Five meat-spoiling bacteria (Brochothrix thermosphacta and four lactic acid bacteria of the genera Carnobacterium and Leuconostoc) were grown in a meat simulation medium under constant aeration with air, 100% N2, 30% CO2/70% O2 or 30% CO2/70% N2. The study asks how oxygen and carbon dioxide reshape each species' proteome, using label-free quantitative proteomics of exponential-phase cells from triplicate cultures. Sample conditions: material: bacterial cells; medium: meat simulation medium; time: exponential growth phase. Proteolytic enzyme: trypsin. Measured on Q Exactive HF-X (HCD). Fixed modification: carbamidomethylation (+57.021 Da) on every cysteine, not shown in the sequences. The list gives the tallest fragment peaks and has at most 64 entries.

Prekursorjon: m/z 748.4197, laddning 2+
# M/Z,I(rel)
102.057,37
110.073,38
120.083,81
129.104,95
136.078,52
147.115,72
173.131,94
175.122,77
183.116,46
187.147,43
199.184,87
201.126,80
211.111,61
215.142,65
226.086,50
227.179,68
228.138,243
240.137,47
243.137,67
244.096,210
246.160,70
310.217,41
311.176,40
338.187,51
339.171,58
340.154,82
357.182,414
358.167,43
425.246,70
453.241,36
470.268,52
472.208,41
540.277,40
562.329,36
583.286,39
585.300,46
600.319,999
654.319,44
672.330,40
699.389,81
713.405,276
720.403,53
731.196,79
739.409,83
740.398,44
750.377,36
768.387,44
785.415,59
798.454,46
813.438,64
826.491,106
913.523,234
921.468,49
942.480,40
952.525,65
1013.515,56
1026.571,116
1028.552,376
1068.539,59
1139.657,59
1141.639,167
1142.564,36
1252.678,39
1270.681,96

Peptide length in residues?
A total of 13 residues.

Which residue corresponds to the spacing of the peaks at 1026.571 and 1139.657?
The gap amounts to 113.086; the matching residue is leucine or isoleucine (L/I) at residue mass 113.084.

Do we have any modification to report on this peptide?
None to report.

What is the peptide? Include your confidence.
#1 ENLIDLVHNSTLK (99%)

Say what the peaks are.
102.057 a1+
110.073 immonium H
129.104 y1-H2O+
147.115 y1+
226.086 b2-H2O+
244.096 b2+
339.171 b3-H2O+
340.154 b3-NH3+
357.182 b3+
453.241 b4-NH3+
470.268 b4+
562.329 y5+
585.300 b5+
699.389 y6+
739.409 parent-H2O++
798.454 y7+
1026.571 y9+
1139.657 y10+
Likely interfering peptide: LNELDSLIPQEAR, 2+, precursor 749.41. Ions: y1+ 175.122, b2+ 228.138, y2+ 246.160, y5+ 600.319, b6+ 672.330, y6+ 713.405, b7+ 785.415, y7+ 826.491, y8+ 913.523, y9+ 1028.552, y10+ 1141.639, y11+ 1270.681